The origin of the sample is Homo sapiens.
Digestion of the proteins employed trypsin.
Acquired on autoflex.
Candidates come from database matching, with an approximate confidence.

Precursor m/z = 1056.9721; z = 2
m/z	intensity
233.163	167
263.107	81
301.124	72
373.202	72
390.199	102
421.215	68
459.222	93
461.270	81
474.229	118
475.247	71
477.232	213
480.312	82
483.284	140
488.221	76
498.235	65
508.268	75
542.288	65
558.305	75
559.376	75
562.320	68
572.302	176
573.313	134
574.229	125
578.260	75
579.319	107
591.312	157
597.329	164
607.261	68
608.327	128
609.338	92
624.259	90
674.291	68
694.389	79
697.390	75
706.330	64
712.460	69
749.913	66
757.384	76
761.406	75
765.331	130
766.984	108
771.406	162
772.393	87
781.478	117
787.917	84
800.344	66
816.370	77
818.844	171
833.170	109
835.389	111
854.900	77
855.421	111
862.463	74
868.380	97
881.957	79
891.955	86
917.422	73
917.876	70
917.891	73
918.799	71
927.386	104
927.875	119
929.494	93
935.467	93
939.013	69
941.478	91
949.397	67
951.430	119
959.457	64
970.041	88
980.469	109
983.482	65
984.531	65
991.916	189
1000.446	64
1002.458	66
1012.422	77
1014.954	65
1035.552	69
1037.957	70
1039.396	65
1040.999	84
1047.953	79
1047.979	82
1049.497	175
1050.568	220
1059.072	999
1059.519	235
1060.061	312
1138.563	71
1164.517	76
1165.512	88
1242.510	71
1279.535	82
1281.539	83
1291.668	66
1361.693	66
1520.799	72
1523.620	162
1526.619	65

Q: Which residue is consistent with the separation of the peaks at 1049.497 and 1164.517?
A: Observed 115.020, residue mass 115.027, matched to aspartate (D).

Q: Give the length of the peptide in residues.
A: It contains 17 residues.

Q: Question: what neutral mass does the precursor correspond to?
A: 2111.930 Da, i.e. (m/z − 1.00728) × 2.

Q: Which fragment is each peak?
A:
- 461.270: y4
- 771.406: y6
- 1049.497: y8
- 1164.517: y9
- 1279.535: y10
- 1523.620: y12
- 818.844: y13^2+
- 390.199: b3
- 477.232: b4
- 949.397: b8
- 591.312: y5-NH3
- 917.422: y7-NH3
- 917.891: y15-H2O^2+
- 459.222: b4-H2O
- 572.302: b5-H2O
- 816.370: b7-H2O
- 233.163: a2
- 1047.953: p-H2O^2+
- 1165.512: y9 isotope

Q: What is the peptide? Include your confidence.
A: FLESIDEDDDYYFNLSK - near certain, 99%